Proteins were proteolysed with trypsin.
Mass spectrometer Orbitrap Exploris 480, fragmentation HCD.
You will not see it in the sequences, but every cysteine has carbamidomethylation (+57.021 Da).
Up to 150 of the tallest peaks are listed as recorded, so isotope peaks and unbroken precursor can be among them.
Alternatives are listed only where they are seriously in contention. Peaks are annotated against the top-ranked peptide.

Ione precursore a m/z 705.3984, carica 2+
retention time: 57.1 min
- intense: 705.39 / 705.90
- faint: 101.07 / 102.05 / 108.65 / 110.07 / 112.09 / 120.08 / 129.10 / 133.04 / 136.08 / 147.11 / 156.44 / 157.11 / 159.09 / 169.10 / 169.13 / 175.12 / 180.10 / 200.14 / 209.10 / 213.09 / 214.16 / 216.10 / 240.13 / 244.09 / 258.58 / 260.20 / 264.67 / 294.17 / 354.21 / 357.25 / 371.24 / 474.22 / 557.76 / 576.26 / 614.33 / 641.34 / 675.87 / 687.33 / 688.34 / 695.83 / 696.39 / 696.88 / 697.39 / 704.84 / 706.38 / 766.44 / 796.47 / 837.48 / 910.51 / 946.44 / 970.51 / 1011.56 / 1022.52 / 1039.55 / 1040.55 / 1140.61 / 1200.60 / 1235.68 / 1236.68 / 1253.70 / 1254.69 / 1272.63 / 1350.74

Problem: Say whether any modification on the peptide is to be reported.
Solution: None to report.

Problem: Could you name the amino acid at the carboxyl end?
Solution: Arginine, written R.

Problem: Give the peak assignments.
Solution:
102.05  Imm-E
112.09  Imm-R-NH3
157.11  y1-H2O
175.12  y1
216.10  int. NE-CO
244.09  int. NE
354.21  y3-NH3
371.24  y3
614.33  y5
696.39  precursor-H2O 2+
696.88  precursor-NH3 2+
697.39  precursor-NH3 2+ isotope
705.39  precursor 2+
705.90  precursor 2+ isotope
796.47  b7
910.51  b8
970.51  y8
1011.56  a9
1022.52  b9-NH3
1039.55  b9
1040.55  b9 isotope
1140.61  y10
1235.68  b11
1236.68  b11 isotope
1253.70  y11
1254.69  y11 isotope

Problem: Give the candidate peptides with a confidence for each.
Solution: RLGIINENEPVR, 0.99

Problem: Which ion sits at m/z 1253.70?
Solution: m/z 1253.70 is identified as y11, representing the last 11 residues (LGIINENEPVR), charge 1+.

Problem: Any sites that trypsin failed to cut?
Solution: 1, namely after R1.

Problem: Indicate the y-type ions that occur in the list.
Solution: y1, y3, y5, y8, y10 and y11.